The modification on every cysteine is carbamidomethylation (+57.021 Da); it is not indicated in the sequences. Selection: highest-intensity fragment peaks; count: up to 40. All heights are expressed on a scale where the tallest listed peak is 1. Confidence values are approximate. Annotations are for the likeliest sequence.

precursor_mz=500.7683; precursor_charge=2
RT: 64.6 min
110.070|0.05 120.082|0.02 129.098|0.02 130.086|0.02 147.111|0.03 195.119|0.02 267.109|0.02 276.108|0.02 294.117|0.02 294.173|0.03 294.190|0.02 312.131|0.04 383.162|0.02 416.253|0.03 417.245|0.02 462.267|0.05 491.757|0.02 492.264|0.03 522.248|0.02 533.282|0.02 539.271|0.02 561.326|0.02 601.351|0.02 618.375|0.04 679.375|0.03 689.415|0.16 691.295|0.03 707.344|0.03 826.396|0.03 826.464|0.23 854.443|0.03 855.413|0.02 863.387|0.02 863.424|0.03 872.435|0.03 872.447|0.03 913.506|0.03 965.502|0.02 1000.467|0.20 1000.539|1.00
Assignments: [(147.11, "y1 +K"), (462.27, "y4 +PAF"), (618.38, "y5 +R"), (689.42, "y6 +A"), (826.46, "y7 +H"), (913.51, "y8 +S"), (312.13, "b3 +SSH"), (383.16, "b4 +A"), (539.27, "b5 +R"), (854.44, "b8 +PAF"), (130.09, "y1-NH3"), (601.35, "y5-NH3"), (294.12, "b3-H2O"), (522.25, "b5-NH3"), (491.76, "p-H2O^2"), (492.26, "p-NH3^2"), (1000.54, "p"), (110.07, "imm H"), (120.08, "imm F")]
Leading candidate: SSHARPAFK - 0.99
Elemental formula: C44H69N15O12
Theoretical neutral mass: 999.5250 Da
Intensity explained: 73%
Backbone bonds with an ion: 6 of 8
Protein match: Methionine aminopeptidase (map, P56102)
Species: Helicobacter pylori
Observed mass: 999.522 Da
Order taken from the database: P6-F8

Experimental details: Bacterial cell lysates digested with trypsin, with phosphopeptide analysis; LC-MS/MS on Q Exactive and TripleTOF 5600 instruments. Experimental condition: organism: Helicobacter pylori. Peptides were produced with trypsin as the protease.